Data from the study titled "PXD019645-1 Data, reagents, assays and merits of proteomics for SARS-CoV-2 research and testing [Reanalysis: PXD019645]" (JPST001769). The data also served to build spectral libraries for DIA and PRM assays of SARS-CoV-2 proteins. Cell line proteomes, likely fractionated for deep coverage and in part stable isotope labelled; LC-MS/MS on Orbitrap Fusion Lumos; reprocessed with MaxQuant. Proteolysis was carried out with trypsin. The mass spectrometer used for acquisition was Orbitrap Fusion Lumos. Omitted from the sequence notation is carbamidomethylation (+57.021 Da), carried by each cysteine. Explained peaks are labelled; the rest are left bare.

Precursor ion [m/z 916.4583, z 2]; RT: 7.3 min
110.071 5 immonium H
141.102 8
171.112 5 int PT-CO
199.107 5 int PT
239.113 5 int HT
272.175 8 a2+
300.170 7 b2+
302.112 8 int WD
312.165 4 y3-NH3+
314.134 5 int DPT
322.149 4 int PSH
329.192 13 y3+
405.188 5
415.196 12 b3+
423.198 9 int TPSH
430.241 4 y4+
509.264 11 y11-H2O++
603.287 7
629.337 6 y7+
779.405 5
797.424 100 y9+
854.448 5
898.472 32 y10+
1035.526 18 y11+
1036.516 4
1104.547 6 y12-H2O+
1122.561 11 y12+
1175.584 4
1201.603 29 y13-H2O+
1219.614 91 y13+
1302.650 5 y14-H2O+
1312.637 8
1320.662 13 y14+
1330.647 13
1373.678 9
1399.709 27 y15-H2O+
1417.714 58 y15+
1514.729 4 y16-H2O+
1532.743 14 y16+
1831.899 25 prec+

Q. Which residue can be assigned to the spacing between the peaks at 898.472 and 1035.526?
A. With a residue mass of 137.059, histidine (H) matches the gap of 137.054.

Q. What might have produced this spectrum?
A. IWDPTPSHTPAGAATPGR
Chance of being right: 99%